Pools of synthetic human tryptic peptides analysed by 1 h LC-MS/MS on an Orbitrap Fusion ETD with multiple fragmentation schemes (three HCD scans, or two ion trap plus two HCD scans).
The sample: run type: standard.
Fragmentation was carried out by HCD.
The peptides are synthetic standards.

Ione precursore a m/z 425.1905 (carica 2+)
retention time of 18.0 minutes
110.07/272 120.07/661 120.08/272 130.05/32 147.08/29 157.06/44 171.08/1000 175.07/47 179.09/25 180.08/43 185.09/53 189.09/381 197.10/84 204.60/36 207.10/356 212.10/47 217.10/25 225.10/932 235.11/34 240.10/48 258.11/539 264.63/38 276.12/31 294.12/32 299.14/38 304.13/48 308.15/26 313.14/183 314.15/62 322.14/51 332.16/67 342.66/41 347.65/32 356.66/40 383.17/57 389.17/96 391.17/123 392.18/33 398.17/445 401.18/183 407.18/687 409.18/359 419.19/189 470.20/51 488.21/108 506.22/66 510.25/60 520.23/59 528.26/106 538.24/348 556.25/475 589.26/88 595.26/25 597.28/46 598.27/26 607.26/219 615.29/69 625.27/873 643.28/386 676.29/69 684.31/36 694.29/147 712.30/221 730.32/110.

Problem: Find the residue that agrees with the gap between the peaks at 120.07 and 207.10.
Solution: With a residue mass of 87.03, serine (S) matches the gap of 87.03.

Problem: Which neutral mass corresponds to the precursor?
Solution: Take the m/z, subtract 1.00728, multiply what remains by 2, and you get 848.366 Da.

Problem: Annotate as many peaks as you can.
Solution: 120.07 [y1] | 207.10 [y2] | 225.10 [b2] | 409.18 [b4] | 556.25 [b5] | 643.28 [b6] | 730.32 [b7] | 189.09 [y2-H2O] | 276.12 [y3-H2O] | 538.24 [b5-H2O] | 313.14 [b6-H2O++] | 356.66 [b7-H2O++] | 197.10 [a2] | 528.26 [a5] | 615.29 [a6] | 147.08 [internal SS-CO] | 157.06 [internal SS-H2O] | 175.07 [internal SS] | 185.09 [internal SP] | 217.10 [internal SF-H2O] | 235.11 [internal SF] | 314.15 [internal PSF-H2O] | 332.16 [internal PSF] | 419.19 [internal SPSF] | 506.22 [internal PSFSS] | 110.07 [immonium H] | 120.08 [immonium F]

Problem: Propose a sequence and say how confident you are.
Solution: HSPSFSST (confidence 98%)

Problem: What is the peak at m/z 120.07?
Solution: m/z 120.07: y1, the last residue (T), charge 1+.

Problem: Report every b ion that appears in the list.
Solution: b2, b4, b5, b6 and b7.

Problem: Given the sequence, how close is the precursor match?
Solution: m/z (calc) = 425.1905; error = 0.0 ppm.